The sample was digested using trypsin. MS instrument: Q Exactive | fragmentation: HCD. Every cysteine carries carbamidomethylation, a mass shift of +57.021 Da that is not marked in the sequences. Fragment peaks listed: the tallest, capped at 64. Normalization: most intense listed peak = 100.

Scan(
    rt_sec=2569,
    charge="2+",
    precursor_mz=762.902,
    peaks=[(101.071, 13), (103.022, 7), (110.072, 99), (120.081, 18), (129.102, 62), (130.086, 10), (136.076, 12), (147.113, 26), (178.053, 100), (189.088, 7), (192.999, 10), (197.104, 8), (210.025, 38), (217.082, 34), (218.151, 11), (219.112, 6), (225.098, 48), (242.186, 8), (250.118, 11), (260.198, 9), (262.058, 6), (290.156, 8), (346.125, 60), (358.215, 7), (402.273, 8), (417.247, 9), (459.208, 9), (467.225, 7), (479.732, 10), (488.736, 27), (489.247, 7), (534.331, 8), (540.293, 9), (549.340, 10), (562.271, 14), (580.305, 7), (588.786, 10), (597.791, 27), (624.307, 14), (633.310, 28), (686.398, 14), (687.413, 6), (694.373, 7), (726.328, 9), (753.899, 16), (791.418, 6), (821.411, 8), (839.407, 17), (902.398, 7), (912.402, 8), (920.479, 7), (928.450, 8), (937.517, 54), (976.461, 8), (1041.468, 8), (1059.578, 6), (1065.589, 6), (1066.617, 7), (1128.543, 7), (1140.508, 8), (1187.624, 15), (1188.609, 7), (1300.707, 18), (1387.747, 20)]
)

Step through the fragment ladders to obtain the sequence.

The precursor appears at m/z 762.902 with charge 2+; its neutral mass is 1523.789 Da.

In the y series, reading runs from the C-terminus and begins at water plus a proton (19.018):
y1 147.113: +128.095 = K
y2 260.198: +113.085 = L/I
y4 402.273: +142.075 = a gap consistent with A + A
y5 549.340: +147.067 = F
y6 686.398: +137.058 = H
y? 1187.624: +501.226 = an unread stretch
y? 1300.707: +113.083 = L/I
y? 1387.747: +87.040 = S
From the last y ion to the whole peptide (MH+): 137.05 = H

b-ion ladder, read starting at the N-terminus, from a single proton (1.007):
b2 225.098: +224.091 = possibly H + S (order not shown)
b4 467.225: +242.127 = possibly E + L/I, or K + N (order not shown)
b6 726.328: +259.103 = possibly C(+57.02) + V, or M + Q (order not shown)
b7 839.407: +113.079 = L/I
b8 976.461: +137.054 = H

From b 467.225, y 1187.624 and the neutral mass: 129.04 = E

What the steps support is HSLE<gap 259.103>LHF<gap 142.075>LK; they leave the rest open. I and L are not distinguished.

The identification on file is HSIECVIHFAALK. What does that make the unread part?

C[Carbamidomethyl]V weighs 259.099, for the gap of 259.103.
AA weighs 142.074, for the gap of 142.075.
Peptide mass: 1523.792 Da (calculated).

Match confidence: 99%
Fragment ions: 110.072: H immonium; 120.081: F immonium; 129.102: y1-H2O; 130.086: y1-NH3; 147.113: y1; 197.104: a2; 219.112: int(FA); 225.098: b2; 242.186: y2-H2O; 260.198: y2; 402.273: y4; 467.225: b4; 479.732: b8-H2O++; 488.736: b8++; 549.340: y5; 562.271: b9++; 588.786: b10-H2O++; 597.791: b10++; 624.307: b11-H2O++; 633.310: b11++; 686.398: y6; 694.373: y12++; 726.328: b6; 753.899: precursor-H2O++; 839.407: b7; 976.461: b8; 1187.624: y10; 1300.707: y11; 1387.747: y12